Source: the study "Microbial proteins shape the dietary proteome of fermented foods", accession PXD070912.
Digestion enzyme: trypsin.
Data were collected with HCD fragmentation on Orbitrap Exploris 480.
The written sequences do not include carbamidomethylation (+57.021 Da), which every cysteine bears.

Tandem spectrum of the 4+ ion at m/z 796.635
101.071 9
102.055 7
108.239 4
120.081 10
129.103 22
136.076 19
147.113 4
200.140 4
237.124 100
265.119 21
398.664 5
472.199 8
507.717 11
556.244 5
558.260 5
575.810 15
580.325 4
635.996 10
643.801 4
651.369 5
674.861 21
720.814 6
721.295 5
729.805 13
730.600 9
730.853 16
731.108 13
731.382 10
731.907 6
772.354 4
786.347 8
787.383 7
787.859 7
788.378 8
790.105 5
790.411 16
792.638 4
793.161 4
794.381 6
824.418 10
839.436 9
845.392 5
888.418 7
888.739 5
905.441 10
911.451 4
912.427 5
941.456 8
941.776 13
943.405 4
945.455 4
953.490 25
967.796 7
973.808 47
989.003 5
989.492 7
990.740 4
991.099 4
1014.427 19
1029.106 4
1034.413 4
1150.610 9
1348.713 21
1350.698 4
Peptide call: TYPSSGSHDQFAPMSELPTPTKPQYTSTK (0.90)
Molecular formula: C140H211N35O48S
Share of listed intensity explained: 62%
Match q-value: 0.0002
Precursor neutral mass: 3182.511 Da
Order taken from the database: T1-Y2, S5-F11, P13-M14, S15-L17, P18-T19, P20-K22, P23-T28
Peaks accounted for:
101.071 9 Imm-Q
102.055 7 Imm-E
108.239 4 unassigned
120.081 10 Imm-F
129.103 22 y1-H2O
136.076 19 Imm-Y
147.113 4 y1
200.140 4 unassigned
237.124 100 a2
265.119 21 b2
398.664 5 unassigned
472.199 8 unassigned
507.717 11 unassigned
556.244 5 unassigned
558.260 5 internal-PMSEL
575.810 15 y10 2+
580.325 4 unassigned
635.996 10 y17 3+
643.801 4 unassigned
651.369 5 unassigned
674.861 21 y12 2+
720.814 6 unassigned
721.295 5 unassigned
729.805 13 unassigned
730.600 9 y27 4+
730.853 16 y27 4+ isotope
731.108 13 y27 4+ 2nd isotope
731.382 10 unassigned
731.907 6 unassigned
772.354 4 unassigned
786.347 8 unassigned
787.383 7 b22 3+
787.859 7 unassigned
788.378 8 unassigned
790.105 5 unassigned
790.411 16 unassigned
792.638 4 unassigned
793.161 4 unassigned
794.381 6 unassigned
824.418 10 y7
839.436 9 y15 2+
845.392 5 unassigned
888.418 7 unassigned
888.739 5 unassigned
905.441 10 unassigned
911.451 4 unassigned
912.427 5 y25 3+
941.456 8 y26 3+
941.776 13 unassigned
943.405 4 unassigned
945.455 4 unassigned
953.490 25 y17 2+
967.796 7 unassigned
973.808 47 y27 3+
989.003 5 y18 2+
989.492 7 unassigned
990.740 4 unassigned
991.099 4 unassigned
1014.427 19 unassigned
1029.106 4 unassigned
1034.413 4 unassigned
1150.610 9 y10
1348.713 21 y12
1350.698 4 unassigned